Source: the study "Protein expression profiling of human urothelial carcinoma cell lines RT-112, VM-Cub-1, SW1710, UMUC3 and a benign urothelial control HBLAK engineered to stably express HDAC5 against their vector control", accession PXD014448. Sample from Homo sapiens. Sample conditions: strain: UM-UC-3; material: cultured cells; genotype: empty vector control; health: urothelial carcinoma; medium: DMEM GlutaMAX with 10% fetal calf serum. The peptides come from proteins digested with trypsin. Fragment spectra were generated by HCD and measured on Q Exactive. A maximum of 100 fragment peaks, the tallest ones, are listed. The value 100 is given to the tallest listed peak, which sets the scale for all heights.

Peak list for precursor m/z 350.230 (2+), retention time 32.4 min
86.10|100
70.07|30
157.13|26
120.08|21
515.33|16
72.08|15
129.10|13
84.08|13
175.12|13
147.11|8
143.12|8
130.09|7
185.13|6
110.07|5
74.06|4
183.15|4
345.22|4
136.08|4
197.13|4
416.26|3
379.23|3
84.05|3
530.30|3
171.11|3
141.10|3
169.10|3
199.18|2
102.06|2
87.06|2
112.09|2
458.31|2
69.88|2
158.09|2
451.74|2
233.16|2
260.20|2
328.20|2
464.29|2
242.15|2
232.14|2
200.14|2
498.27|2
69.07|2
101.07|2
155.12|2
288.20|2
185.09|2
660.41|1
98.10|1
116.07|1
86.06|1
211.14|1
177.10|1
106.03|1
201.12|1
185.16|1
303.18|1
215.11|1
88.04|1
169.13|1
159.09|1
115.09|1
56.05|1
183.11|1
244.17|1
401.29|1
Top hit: ALGILGR [0.40]; else LAGLIGR [0.20]; else none of these [0.40]
More than one sequence is compatible with the scan.
Observed mass: 698.445 Da
Fragment matches, assuming the first:
86.10,immonium L/I
112.09,immonium R-NH3
143.12,internal LG-CO
157.13,a2
158.09,y1-NH3
171.11,internal LG
175.12,y1
185.13,b2
215.11,y2-NH3
232.14,y2
242.15,b3
328.20,y3-NH3
345.22,y3
458.31,y4
515.33,y5